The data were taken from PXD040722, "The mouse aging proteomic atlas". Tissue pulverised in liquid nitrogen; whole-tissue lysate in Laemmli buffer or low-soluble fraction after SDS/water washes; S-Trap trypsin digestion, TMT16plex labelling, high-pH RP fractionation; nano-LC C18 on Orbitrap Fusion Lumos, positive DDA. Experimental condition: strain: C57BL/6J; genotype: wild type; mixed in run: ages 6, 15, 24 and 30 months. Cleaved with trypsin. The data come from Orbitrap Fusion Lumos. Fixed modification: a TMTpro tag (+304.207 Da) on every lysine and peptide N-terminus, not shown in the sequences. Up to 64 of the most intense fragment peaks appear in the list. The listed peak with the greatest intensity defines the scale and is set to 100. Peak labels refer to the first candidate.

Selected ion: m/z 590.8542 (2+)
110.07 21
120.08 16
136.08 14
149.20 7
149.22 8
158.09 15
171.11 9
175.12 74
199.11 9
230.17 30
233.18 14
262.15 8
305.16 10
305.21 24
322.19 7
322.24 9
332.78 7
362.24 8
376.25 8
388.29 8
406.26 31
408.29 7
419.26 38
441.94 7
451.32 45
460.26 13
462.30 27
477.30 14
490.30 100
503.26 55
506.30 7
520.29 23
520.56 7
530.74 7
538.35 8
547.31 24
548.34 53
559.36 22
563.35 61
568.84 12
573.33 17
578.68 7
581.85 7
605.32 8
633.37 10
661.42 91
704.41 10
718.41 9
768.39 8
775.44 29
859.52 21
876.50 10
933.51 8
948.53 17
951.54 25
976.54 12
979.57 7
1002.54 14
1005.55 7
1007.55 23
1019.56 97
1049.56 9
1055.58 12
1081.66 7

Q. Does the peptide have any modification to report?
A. No, none to report.

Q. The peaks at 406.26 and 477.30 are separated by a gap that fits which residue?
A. Peak-to-peak difference 71.04; matches alanine (A), residue mass 71.04.

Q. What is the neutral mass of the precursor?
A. M = (m/z − 1.00728) × 2 = 1179.694 Da.

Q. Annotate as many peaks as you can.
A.
ion	m/z
y1	175.12
y2	322.19
y4	520.29
y5	633.37
y6	704.41
y7	775.44
b1	406.26
b2	477.30
b3	548.34
b4	661.42
b6	859.52
y1-NH3	158.09
y2-NH3	305.16
y4-NH3	503.26
precursor-H2O++	581.85
imm. F	120.08
whole tag	305.21

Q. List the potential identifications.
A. {"TAALPTFR": "confident, 99%"}

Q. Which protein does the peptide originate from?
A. Cell cycle control protein 50A (Tmem30a, Q8VEK0), residues 266 to 273; number of other genes with the same peptide: 1.

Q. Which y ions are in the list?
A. y1, y2, y4, y5, y6 and y7.